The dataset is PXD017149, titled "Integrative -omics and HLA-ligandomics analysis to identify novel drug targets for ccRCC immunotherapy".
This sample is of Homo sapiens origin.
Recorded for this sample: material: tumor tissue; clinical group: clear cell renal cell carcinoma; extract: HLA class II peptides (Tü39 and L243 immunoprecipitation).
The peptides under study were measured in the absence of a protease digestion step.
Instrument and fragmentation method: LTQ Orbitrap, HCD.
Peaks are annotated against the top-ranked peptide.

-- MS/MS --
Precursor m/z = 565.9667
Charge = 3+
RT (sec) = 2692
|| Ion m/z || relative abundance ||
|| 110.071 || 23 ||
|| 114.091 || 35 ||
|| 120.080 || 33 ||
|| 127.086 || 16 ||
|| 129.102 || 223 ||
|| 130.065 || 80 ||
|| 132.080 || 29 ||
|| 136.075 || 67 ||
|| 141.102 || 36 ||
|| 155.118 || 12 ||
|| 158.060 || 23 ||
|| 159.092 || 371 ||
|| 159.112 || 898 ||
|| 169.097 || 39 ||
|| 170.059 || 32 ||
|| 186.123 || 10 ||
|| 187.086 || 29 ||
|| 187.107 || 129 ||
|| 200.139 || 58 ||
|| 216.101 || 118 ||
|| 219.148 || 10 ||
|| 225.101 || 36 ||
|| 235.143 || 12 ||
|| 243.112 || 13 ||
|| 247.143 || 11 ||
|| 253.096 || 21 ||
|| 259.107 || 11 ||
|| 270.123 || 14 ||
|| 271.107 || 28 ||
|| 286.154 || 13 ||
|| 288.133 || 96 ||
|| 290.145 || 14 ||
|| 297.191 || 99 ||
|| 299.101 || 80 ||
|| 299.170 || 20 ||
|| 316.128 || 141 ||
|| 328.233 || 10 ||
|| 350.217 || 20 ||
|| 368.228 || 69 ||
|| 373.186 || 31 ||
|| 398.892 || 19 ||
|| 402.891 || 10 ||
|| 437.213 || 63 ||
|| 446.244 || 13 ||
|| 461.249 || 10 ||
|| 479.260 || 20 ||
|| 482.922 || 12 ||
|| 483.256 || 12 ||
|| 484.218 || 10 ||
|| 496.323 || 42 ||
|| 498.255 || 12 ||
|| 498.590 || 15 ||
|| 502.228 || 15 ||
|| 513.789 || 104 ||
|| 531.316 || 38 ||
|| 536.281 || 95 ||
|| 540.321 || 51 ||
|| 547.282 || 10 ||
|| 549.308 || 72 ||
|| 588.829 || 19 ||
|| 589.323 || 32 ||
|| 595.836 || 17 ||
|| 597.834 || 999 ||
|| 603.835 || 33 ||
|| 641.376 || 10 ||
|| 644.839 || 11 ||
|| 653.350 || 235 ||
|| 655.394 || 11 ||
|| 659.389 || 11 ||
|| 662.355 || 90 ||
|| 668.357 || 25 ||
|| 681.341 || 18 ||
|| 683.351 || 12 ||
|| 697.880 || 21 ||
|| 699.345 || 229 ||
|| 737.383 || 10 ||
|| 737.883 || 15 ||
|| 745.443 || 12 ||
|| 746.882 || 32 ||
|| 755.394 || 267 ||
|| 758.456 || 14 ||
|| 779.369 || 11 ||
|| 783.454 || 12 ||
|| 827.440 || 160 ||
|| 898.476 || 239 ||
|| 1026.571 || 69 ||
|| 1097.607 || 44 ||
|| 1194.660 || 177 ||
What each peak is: 290.145 [y(2) +RD], 437.213 [y(3) +F], 536.281 [y(4) +V], 699.345 [y(5) +Y], 827.440 [y(6) +K], 898.476 [y(7) +A], 1026.571 [y(8) +K], 513.789 [y(8) 2+], 1097.607 [y(9) +A], 549.308 [y(9) 2+], 1194.660 [y(10) +P], 597.834 [y(10) 2+], 662.355 [y(11) 2+ +E], 755.394 [y(12) 2+ +W], 187.107 [b(2) +SV], 373.186 [b(3) +W], 502.228 [b(4) +E], 588.829 [y(10)-H2O 2+], 589.323 [y(10)-NH3 2+], 653.350 [y(11)-H2O 2+], 746.882 [y(12)-NH3 2+], 169.097 [b(2)-H2O], 484.218 [b(4)-H2O], 159.112 [a(2)], 200.139 [int(AK)], 219.148 [int(VF-CO)], 247.143 [int(VF)], 286.154 [int(VW)], 288.133 [int(WE-CO)], 297.191 [int(PAK)], 316.128 [int(WE)], 328.233 [int(KAK)], 368.228 [int(PAKA)], 496.323 [int(PAKAK)], 659.389 [int(PAKAKY)], 120.080 [Imm-F], 136.075 [Imm-Y], 159.092 [Imm-W]
Likeliest peptide: SVWEPAKAKYVFRD
ID confidence: high, 99%
Modified residues: none; Chemical formula: C80H118N20O21; Theoretical neutral mass: 1694.8780 Da; Error: +0.1 ppm; Matched intensity: 79%; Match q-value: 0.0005; Source protein: Complement C1s subcomponent (C1S, P09871); Protein positions: 302-315; Observed mass: 1694.878 Da